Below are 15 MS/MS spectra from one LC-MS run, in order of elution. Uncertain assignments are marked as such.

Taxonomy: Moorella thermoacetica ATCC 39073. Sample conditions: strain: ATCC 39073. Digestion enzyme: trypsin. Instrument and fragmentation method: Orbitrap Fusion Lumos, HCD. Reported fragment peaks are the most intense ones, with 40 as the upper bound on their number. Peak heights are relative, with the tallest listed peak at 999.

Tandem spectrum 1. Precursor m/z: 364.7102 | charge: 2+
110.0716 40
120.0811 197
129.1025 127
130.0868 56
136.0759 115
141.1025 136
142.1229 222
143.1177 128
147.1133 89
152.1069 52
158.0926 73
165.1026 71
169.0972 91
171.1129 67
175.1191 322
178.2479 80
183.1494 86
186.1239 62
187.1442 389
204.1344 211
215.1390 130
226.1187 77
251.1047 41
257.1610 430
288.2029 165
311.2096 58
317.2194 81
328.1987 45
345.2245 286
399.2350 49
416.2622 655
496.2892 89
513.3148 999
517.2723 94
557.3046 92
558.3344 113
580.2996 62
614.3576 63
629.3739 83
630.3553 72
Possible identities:
* PIGGDLR isolated at M+1 [toss-up]
Neutral mass: 727.406 Da (M+1 peak)
Fragment matches:
- 175.1191: y1
- 288.2029: y2
- 517.2723: y5
- 630.3553: y6
- 158.0926: y1-NH3
- 183.1494: a2

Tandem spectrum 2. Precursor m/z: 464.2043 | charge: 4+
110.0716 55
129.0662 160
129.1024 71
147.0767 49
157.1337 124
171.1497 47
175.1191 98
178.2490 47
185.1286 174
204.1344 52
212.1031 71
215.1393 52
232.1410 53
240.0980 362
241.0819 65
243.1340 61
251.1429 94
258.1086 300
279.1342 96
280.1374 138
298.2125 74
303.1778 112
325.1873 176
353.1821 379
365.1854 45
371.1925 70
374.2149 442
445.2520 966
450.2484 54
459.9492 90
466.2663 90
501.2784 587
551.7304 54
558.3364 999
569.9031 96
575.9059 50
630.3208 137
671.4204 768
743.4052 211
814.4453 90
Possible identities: unknown
Neutral mass: 1852.788 Da

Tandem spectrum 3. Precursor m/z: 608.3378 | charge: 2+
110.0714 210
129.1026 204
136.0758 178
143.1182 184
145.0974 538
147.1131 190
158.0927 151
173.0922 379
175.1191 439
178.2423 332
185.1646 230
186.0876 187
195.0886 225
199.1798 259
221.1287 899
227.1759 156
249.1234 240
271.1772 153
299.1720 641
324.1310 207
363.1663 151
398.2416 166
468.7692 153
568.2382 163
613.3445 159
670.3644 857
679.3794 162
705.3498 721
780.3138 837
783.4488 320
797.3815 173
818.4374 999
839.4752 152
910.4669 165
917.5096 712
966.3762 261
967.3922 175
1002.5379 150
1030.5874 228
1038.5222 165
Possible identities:
* NALVIGASESVR [very likely]
Formula: C51H90N16O18; Precursor mass error: -0.7 ppm; Neutral mass: 1214.661 Da; Residues whose order the peaks leave open: N1-A2, G6-V11
Fragment matches:
- 175.1191: y1
- 705.3498: y7
- 818.4374: y8
- 917.5096: y9
- 1030.5874: y10
- 186.0876: b2
- 299.1720: b3
- 398.2416: b4
- 158.0927: a2
- 271.1772: a3

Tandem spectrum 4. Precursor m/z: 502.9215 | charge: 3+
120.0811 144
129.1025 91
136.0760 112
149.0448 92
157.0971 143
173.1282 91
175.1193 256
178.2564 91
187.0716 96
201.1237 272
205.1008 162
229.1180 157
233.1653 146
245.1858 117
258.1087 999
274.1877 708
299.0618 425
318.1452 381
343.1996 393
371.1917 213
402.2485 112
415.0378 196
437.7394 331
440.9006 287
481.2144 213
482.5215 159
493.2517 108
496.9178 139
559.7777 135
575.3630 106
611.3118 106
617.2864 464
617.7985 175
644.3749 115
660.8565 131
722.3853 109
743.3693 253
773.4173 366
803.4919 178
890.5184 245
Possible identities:
* GEVLVPLKEDDVR with a calcium ion in place of two protons (+37.947 Da); the site is not settled [toss-up]
Neutral mass: 1505.743 Da
Fragment matches:
- 175.1193: y1
- 274.1877: y2
- 611.3118: y10 2+
- 440.9006: y11 3+
- 187.0716: b2
- 559.7777: b10 2+
- 617.2864: b11 2+
- 493.2517: b9-H2O 2+
- 496.9178: precursor-H2O 3+

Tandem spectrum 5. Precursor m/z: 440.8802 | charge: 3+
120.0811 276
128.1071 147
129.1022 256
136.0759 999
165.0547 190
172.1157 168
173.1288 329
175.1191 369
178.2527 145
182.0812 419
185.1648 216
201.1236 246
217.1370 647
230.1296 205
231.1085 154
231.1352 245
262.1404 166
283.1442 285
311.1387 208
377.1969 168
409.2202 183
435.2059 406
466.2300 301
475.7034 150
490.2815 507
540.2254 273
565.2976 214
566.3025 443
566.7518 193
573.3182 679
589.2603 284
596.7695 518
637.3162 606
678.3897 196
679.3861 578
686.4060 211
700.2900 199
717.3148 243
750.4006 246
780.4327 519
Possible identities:
* KIEEAYNFIR with a calcium ion in place of two protons (+37.947 Da) (unlocalised) [long shot]
Neutral mass: 1319.619 Da
Fragment matches:
- 175.1191: y1
- 475.7034: y7 2+
- 540.2254: y8 2+
- 596.7695: y9 2+
- 435.2059: precursor-NH3 3+
- 120.0811: immonium F
- 136.0759: immonium Y

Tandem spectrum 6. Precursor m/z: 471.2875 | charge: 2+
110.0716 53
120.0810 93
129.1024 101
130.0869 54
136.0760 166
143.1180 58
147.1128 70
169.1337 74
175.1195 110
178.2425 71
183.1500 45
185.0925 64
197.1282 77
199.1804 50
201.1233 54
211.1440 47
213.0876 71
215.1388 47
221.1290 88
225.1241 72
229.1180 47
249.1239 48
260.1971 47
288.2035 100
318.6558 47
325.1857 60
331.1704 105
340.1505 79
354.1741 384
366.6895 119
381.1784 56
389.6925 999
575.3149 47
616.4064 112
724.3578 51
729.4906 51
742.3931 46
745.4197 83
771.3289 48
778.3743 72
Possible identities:
* DPIAIATLK [likely]
Neutral mass: 940.560 Da
Fragment matches:
- 147.1128: y1
- 260.1971: y2
- 616.4064: y6
- 729.4906: y7
- 213.0876: b2
- 129.1024: y1-H2O
- 130.0869: y1-NH3
- 185.0925: a2

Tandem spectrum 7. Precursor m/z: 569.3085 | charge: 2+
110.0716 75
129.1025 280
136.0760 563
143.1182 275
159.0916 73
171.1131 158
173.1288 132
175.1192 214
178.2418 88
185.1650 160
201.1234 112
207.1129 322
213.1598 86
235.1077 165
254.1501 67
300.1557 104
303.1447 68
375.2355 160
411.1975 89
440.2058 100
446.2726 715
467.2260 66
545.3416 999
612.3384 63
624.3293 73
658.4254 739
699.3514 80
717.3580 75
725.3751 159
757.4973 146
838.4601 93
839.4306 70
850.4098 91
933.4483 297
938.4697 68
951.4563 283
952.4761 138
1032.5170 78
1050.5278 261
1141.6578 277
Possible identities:
* GLELTALHFH [very likely]
Formula: C53H80N14O14; Precursor mass error: +4.0 ppm; Neutral mass: 1136.602 Da; Residues whose order the peaks leave open: G1-L2, A6-L7, F9-H10
Fragment matches:
- 303.1447: y2
- 440.2058: y3
- 624.3293: y5
- 725.3751: y6
- 838.4601: y7
- 171.1131: b2
- 300.1557: b3
- 143.1182: a2
- 110.0716: immonium H

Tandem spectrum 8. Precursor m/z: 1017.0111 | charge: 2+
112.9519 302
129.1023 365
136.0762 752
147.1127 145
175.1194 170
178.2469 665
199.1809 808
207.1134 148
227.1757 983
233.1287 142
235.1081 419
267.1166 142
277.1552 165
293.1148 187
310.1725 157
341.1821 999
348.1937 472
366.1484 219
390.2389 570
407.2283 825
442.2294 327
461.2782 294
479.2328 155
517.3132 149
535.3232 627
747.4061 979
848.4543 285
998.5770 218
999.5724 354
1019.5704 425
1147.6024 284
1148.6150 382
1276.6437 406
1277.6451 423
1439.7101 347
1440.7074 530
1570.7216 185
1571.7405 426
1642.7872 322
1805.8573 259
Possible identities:
* ILYAMYEEGLTPDKPYK isolated at M+2 [near certain]
Formula: C95H143N19O28S; Neutral mass: 2032.008 Da (M+2 peak); Residues whose order the peaks leave open: E8-L10, P12-D13
Fragment matches:
- 147.1127: y1
- 310.1725: y2
- 407.2283: y3
- 535.3232: y4
- 747.4061: y6
- 848.4543: y7
- 1147.6024: y10
- 1276.6437: y11
- 1439.7101: y12
- 227.1757: b2
- 390.2389: b3
- 461.2782: b4
- 129.1023: y1-H2O
- 517.3132: y4-H2O
- 199.1809: a2
- 207.1134: internal YA-CO
- 235.1081: internal YA
- 277.1552: internal LY
- 293.1148: internal YE
- 341.1821: internal PDK
- 348.1937: internal LYA
- 366.1484: internal YAM
- 442.2294: internal TPDK
- 479.2328: internal LYAM
- 136.0762: immonium Y
- 1148.6150: y10 13C
- 1277.6451: y11 13C
- 1440.7074: y12 13C

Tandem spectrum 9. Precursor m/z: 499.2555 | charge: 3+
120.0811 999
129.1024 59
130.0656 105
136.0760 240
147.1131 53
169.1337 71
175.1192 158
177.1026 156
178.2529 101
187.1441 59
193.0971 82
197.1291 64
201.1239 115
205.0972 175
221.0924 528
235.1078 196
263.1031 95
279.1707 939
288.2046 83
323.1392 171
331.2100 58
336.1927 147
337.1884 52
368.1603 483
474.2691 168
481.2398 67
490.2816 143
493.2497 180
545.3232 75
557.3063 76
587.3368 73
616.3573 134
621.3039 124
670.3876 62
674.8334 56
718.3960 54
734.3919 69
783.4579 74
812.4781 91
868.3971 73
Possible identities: unidentified
Neutral mass: 1494.745 Da

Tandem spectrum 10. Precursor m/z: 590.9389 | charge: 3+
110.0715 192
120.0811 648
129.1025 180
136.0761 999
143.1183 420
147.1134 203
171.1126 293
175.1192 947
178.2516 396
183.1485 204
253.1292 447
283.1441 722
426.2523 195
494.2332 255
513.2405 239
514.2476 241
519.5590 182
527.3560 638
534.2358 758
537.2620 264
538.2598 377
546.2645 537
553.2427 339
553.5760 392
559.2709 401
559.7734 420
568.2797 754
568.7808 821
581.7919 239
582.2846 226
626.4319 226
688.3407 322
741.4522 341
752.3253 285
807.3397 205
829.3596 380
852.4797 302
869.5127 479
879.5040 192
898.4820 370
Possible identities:
* LGPGDNVVTVATDGFDR, carrying a calcium ion in place of two protons (+37.947 Da) at an undetermined site [long shot]
Neutral mass: 1769.795 Da
Fragment matches:
- 175.1192: y1
- 494.2332: y4
- 752.3253: y14 2+
- 534.2358: y15 3+
- 829.3596: y16 2+
- 553.2427: y16 3+
- 171.1126: b2
- 581.7919: y11-NH3 2+
- 143.1183: a2
- 120.0811: immonium F
- 553.5760: y16 3+ 13C

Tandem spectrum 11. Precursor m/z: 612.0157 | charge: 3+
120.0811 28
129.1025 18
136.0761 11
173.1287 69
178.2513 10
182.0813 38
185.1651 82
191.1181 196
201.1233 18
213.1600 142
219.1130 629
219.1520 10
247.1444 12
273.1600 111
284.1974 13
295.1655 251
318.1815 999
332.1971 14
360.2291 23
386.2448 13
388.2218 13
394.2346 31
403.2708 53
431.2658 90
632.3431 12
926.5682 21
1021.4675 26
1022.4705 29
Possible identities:
* QFALFDGKPAIGLSIQK isolated at M+1 [toss-up]
Neutral mass: 1833.025 Da (M+1 peak)
Fragment matches:
- 926.5682: y9
- 129.1025: y1-H2O
- 120.0811: immonium F

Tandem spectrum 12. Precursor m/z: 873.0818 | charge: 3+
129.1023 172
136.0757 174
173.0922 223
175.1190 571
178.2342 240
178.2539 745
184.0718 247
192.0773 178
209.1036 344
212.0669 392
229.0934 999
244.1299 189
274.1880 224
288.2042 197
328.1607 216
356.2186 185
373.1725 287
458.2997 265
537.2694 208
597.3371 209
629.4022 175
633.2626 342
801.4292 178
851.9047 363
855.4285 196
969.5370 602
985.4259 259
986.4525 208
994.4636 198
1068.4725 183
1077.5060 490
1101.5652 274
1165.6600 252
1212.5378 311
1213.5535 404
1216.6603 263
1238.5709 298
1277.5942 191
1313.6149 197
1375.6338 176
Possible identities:
* NNVGLMANQEGIHGLSWEEFQDK isolated at M+1 [very likely]
Formula: C113H170N32O38S; Source protein: Glycosyltransferase subfamily 4-like N-terminal domain-containing protein (Moth_0664, Q2RKP9); Neutral mass: 2616.224 Da (M+1 peak); Residues whose order the peaks leave open: G4-M6, A7-I12, G14-L15, S16-E19, F20-K23
Fragment matches:
- 537.2694: y4
- 1068.4725: y8
- 1238.5709: y10
- 1375.6338: y11
- 994.4636: y17 2+
- 229.0934: b2
- 328.1607: b3
- 129.1023: y1-H2O
- 244.1299: y2-H2O
- 373.1725: y3-NH3
- 212.0669: b2-NH3

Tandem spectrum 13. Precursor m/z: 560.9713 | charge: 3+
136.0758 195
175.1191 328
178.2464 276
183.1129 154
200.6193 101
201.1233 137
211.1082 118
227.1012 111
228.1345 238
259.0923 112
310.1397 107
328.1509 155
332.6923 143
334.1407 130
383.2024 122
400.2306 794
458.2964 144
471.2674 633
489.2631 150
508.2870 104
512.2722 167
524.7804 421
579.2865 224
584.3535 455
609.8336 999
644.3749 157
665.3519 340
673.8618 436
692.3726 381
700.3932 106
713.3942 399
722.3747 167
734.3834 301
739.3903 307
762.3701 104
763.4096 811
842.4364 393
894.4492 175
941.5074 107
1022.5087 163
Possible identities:
* LNPETLAVEELAPQR isolated at M+1 [near certain]
Formula: C73H122N20O25; Neutral mass: 1679.892 Da (M+1 peak); Residues whose order the peaks leave open: L1-N2, P3-A7, P13-Q14
Fragment matches:
- 175.1191: y1
- 400.2306: y3
- 200.6193: y3 2+
- 471.2674: y4
- 584.3535: y5
- 713.3942: y6
- 842.4364: y7
- 941.5074: y8
- 228.1345: b2
- 383.2024: y3-NH3
- 211.1082: b2-NH3
- 722.3747: b7-NH3
- 310.1397: internal PET-H2O
- 328.1509: internal PET
- 512.2722: internal PETLA

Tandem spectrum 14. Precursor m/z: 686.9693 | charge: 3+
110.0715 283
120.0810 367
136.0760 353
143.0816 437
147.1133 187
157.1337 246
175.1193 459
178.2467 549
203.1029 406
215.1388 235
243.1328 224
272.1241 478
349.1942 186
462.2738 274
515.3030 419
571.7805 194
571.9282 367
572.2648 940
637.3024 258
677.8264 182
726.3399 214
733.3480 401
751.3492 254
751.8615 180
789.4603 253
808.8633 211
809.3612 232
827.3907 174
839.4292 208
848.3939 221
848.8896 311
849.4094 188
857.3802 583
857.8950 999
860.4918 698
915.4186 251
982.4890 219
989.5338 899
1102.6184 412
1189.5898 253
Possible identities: unidentified
Neutral mass: 2057.886 Da

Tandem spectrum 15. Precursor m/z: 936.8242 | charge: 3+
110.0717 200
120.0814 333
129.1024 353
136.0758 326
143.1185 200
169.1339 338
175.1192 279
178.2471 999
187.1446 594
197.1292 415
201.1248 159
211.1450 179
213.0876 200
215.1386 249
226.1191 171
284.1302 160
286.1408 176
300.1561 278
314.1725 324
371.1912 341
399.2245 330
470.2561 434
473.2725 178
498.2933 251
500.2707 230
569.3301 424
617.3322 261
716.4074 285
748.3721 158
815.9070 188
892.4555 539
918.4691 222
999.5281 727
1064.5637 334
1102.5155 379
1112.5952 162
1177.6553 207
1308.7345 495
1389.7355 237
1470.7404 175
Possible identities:
* AGEFRPDSLEPWLPVLPPDLMVTAR isolated at M+2 [toss-up]
Neutral mass: 2807.451 Da (M+2 peak)
Fragment matches:
- 175.1192: y1
- 999.5281: y9
- 500.2707: y9 2+
- 1308.7345: y12
- 1102.5155: b10
- 120.0814: immonium F